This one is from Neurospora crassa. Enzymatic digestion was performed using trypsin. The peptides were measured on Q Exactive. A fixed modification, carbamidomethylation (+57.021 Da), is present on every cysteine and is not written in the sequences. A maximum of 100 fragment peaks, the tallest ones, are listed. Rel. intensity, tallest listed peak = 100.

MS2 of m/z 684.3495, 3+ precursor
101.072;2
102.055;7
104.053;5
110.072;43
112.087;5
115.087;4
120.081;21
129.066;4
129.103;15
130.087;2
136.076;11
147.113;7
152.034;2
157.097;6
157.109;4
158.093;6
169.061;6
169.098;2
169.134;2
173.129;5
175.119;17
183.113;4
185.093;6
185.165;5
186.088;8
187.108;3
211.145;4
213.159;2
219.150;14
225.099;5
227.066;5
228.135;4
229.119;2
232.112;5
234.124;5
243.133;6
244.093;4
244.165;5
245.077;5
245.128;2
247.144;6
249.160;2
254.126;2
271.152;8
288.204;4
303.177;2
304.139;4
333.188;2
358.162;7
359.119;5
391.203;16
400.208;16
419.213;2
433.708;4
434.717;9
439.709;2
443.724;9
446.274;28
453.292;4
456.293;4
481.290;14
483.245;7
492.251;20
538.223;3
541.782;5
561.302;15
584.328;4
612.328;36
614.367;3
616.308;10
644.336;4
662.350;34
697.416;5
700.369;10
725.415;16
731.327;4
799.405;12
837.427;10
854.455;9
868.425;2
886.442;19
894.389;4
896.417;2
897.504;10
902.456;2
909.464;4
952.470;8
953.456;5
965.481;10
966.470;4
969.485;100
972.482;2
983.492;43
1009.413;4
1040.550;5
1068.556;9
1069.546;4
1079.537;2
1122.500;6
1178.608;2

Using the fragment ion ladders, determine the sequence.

The precursor ion at m/z 684.3495 carries charge 3+, so its neutral mass is 2050.027 Da.

Here is the y series, read from the C-terminus and starting from water plus a proton (19.018):
y1 175.119: +156.101 = R
y3 333.188: +158.069 = a gap that may be A + S, or G + T (this step gives no order)
y4 446.274: +113.086 = L/I
y5 561.302: +115.028 = D
y6 662.350: +101.048 = T
y7 799.405: +137.055 = H
y8 886.442: +87.037 = S
y9 983.492: +97.050 = P
Subtracting the last y ion from MH+: 1067.54 = a gap that this step does not resolve

b fragments, read from the N-terminus, starting with one proton (1.007):
b2 271.152: +270.145 = a gap that may be N + R (this step gives no order)
b4 481.290: +210.138 = a gap that may be L/I + P (this step gives no order)
b5 612.328: +131.038 = M
b6 725.415: +113.087 = L/I
b7 854.455: +129.040 = E
b8 969.485: +115.030 = D
b9 1068.556: +99.071 = V

These steps get as far as [270.145 Da][210.138 Da]MLEDVPSHTDL[158.069 Da]R, leaving the gaps open. L stands for leucine or isoleucine, which have the same mass.

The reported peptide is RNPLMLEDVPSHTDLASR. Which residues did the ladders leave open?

RN accounts for the 270.145 gap (calc. 270.144).
PL accounts for the 210.138 gap (calc. 210.137).
AS accounts for the 158.069 gap (calc. 158.069).
Its calculated mass is 2050.027 Da, and the precursor gives 2050.027.

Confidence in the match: 0.99
Fragment annotation: [(102.06, "immonium E"), (104.05, "immonium M"), (110.07, "immonium H"), (112.09, "immonium R-NH3"), (157.10, "PS-CO internal"), (157.11, "y1-H2O"), (158.09, "y1-NH3"), (175.12, "y1"), (185.09, "PS internal"), (211.15, "PL internal"), (225.10, "SH internal"), (227.07, "ED-H2O internal"), (229.12, "DL internal"), (243.13, "LE internal"), (245.08, "ED internal"), (245.13, "y2-NH3"), (254.13, "b2-NH3"), (271.15, "b2"), (333.19, "y3"), (358.16, "LED internal"), (391.20, "y7-H2O++"), (400.21, "y7++"), (434.72, "y8-H2O++"), (443.72, "y8++"), (446.27, "y4"), (453.29, "a4"), (481.29, "b4"), (483.25, "y9-H2O++"), (492.25, "y9++"), (541.78, "y10++"), (561.30, "y5"), (612.33, "b5"), (644.34, "y6-H2O"), (662.35, "y6"), (697.42, "a6"), (725.42, "b6"), (799.41, "y7"), (837.43, "b7-NH3"), (854.46, "b7"), (868.43, "y8-H2O"), (886.44, "y8"), (965.48, "y9-H2O"), (966.47, "y9-NH3"), (969.49, "b8"), (983.49, "y9"), (1068.56, "b9")]